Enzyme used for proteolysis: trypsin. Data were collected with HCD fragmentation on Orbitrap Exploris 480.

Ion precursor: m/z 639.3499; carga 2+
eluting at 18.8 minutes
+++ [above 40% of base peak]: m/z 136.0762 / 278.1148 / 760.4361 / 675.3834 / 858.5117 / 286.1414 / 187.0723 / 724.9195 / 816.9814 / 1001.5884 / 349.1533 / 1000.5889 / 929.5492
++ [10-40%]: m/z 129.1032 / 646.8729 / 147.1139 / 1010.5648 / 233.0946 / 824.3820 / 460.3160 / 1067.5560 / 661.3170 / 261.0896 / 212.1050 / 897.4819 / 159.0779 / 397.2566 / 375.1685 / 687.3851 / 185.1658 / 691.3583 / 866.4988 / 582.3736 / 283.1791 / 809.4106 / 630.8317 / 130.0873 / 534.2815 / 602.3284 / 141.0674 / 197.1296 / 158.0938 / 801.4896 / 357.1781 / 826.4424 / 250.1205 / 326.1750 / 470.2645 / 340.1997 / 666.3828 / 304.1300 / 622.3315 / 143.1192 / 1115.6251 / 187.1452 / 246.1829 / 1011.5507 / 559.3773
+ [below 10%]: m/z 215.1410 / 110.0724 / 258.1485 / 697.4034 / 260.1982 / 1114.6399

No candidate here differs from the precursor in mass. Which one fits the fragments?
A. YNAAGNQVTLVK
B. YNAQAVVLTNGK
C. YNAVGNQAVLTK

Candidate A. How many b and y ions does each candidate match? 10 for A, 7 for B and 7 for C.

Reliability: 99%
Assignments: 147.1139 [y1], 246.1829 [y2], 460.3160 [y4], 801.4896 [y7], 858.5117 [y8], 929.5492 [y9], 1000.5889 [y10], 1114.6399 [y11], 278.1148 [b2], 349.1533 [b3], 129.1032 [y1-H2O], 130.0873 [y1-NH3], 261.0896 [b2-NH3], 250.1205 [a2], 630.8317 [prec-NH3++], 136.0762 [imm(Y)], 1001.5884 [y10 isotope]
Probable co-eluting peptide: GEVIAVGPGKLAEDGKHLK [z=3] - 187.0723 [b2], 260.1982 [y2], 286.1414 [b3], 397.2566 [y3], 470.2645 [b5], 582.3736 [y5], 697.4034 [y6], 826.4424 [y7], 897.4819 [y8], 1010.5648 [y9]